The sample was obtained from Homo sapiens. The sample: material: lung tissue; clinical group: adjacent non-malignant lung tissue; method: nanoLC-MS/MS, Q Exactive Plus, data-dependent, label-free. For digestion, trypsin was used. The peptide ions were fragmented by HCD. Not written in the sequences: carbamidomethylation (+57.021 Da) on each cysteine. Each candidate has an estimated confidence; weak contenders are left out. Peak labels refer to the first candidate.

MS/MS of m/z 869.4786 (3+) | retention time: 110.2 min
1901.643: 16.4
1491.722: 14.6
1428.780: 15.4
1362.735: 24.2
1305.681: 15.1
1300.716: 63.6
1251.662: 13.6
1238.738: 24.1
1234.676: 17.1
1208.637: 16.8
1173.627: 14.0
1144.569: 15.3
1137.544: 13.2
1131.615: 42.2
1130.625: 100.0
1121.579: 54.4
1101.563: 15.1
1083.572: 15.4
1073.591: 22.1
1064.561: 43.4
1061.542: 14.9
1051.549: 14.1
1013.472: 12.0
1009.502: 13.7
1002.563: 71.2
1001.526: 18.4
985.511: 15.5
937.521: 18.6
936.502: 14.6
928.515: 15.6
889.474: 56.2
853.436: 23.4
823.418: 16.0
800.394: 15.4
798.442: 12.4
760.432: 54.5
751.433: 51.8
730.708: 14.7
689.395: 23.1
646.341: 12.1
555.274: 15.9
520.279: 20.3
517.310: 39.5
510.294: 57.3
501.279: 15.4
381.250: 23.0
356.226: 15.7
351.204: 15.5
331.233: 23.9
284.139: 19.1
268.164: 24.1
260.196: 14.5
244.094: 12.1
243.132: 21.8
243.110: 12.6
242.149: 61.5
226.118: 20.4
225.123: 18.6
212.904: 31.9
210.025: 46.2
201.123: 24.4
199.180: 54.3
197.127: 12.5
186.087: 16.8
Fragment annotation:
* 260.196 = y2
* 331.233 = y3
* 517.310 = y4
* 689.395 = y6
* 760.432 = y7
* 889.474 = y8
* 1002.563 = y9
* 1073.591 = y10
* 1130.625 = y11
* 1300.716 = y13
* 1428.780 = y14
* 242.149 = b2
* 751.433 = b7
* 1064.561 = b10
* 1362.735 = b13
* 1173.627 = y23-H2O²⁺
* 225.123 = b2-NH3
* 186.087 = int. QG
* 226.118 = int. QP
* 243.132 = int. LE
* 268.164 = int. PGL
* 381.250 = int. PGLL
* 510.294 = int. PGLLE
* 555.274 = int. PSELQ
Peptide candidates:
* LQPGLLEPSELQGLGALEATAWALK at M+1: 0.90
Formula: C119H193N29O36 | Intensity explained: 53% | Protein match: [F-actin]-monooxygenase MICAL1 (MICAL1, Q8TDZ2) | Protein positions: 550-574 | Species: Homo sapiens | Measured neutral mass: 2605.414 Da (M+1 peak) | Residues the ladder does not order: L1-Q2, P3-E7, P8-E10, T20-A21, L24-K25